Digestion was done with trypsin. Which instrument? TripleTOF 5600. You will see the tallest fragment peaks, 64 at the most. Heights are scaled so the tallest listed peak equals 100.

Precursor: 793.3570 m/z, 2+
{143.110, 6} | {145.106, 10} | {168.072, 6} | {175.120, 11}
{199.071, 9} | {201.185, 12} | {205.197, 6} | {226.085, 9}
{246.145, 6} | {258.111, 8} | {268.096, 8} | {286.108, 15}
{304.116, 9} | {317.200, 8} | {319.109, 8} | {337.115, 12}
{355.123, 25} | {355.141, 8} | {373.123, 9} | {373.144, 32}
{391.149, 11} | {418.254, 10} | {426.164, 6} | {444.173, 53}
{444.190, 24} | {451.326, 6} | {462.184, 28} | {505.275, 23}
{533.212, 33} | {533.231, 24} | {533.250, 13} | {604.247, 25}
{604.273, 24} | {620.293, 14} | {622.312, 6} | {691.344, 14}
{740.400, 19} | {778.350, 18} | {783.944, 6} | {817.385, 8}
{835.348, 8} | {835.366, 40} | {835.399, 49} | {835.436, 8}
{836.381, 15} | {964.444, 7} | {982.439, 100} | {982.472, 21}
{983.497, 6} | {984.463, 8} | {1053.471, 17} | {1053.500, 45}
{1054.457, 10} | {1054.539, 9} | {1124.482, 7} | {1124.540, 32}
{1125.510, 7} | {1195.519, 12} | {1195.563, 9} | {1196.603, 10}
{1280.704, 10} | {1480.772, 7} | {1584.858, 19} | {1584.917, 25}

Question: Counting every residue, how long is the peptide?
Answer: 17 amino acid residues.

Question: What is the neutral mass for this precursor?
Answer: Applying (m/z − 1.00728) × 2 yields 1584.699 Da.

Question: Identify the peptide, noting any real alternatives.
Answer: [Acetyl]-SSSSAAAFGSADSTAAR
Probability: 0.99
Other possibilities: nothing close

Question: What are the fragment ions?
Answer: 175.120 -> y1; 199.071 -> b2-H2O; 286.108 -> b3-H2O; 304.116 -> b3; 391.149 -> b4; 444.173 -> b5-H2O; 462.184 -> b5; 505.275 -> y5; 533.212 -> b6; 604.247 -> b7; 620.293 -> y6; 691.344 -> y7; 817.385 -> y9-H2O; 835.399 -> y9; 964.444 -> y10-H2O; 982.472 -> y10; 1053.500 -> y11; 1124.540 -> y12; 1195.563 -> y13

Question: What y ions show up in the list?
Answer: y1, y5, y6, y7, y9, y10, y11, y12 and y13.